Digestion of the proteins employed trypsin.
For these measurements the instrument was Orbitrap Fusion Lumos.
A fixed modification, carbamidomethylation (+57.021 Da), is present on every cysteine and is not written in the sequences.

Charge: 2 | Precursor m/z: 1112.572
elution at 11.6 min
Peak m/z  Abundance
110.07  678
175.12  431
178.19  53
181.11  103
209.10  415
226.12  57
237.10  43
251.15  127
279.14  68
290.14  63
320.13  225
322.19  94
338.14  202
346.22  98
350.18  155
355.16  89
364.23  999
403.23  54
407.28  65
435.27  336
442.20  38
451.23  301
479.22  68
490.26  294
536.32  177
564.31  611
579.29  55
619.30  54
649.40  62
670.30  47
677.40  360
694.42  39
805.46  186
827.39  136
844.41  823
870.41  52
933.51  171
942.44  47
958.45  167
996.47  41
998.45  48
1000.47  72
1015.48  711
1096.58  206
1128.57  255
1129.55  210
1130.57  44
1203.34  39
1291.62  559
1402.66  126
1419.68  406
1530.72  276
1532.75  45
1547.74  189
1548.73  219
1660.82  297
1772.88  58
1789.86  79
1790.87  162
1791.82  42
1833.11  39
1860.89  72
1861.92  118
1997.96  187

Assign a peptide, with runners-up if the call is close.
  ILHAELQQYLGNPQESLDR	confident, 99%

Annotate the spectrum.
110.07: imm. H, 175.12: y1, 181.11: int(HA-CO), 209.10: int(HA), 226.12: int(PQ), 251.15: int(LH), 290.14: y2, 320.13: int(HAE-H2O), 322.19: int(LHA), 338.14: int(HAE), 346.22: b3-H2O, 355.16: int(PQE), 364.23: b3, 403.23: y3, 407.28: a4, 435.27: b4, 451.23: int(LHAE), 490.26: y4, 536.32: a5, 564.31: b5, 619.30: y5, 677.40: b6, 805.46: b7, 827.39: y7-NH3, 844.41: y7, 933.51: b8, 958.45: y8, 998.45: y9-NH3, 1015.48: y9, 1096.58: b9, 1128.57: y10, 1291.62: y11, 1402.66: y12-NH3, 1419.68: y12, 1530.72: y13-NH3, 1547.74: y13, 1660.82: y14, 1789.86: y15, 1790.87: y15 13C, 1860.89: y16, 1997.96: y17

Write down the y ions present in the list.
y1, y2, y3, y4, y5, y7, y8, y9, y10, y11, y12, y13, y14, y15, y16 and y17.

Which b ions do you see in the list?
b3, b4, b5, b6, b7, b8 and b9.